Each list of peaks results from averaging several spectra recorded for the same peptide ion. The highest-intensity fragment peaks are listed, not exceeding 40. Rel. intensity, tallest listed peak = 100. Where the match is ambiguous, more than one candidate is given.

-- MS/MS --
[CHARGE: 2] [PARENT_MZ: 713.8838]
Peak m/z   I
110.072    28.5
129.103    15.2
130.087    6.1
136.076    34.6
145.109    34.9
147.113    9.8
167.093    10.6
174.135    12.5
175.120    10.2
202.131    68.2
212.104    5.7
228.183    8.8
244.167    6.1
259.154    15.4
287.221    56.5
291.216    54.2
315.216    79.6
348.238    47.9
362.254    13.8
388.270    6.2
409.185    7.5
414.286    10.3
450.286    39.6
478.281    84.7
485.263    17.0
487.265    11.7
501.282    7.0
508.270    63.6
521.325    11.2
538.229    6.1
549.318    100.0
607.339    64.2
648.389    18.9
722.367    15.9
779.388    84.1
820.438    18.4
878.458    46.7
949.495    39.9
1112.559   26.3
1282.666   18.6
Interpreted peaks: 291.216: y1, 348.238: y2, 508.270: y3, 607.339: y4, 722.367: y5, 779.388: y6, 878.458: y7, 949.495: y8, 1112.559: y9, 202.131: b1, 315.216: b2, 478.281: b3, 549.318: b4, 648.389: b5, 820.438: b7, 174.135: a1, 287.221: a2, 450.286: a3, 521.325: a4, 136.076: immonium Y, 145.109: whole tag
Peptide call: (+144.10)-GIYAVGDVC(+57.02)GK(+144.10)
Confidence: high
Calculated mass: 1425.7530 Da; Explained intensity: 82%

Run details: In terms of species, the sample is from Plasmodium falciparum. Fragmentation was carried out by HCD.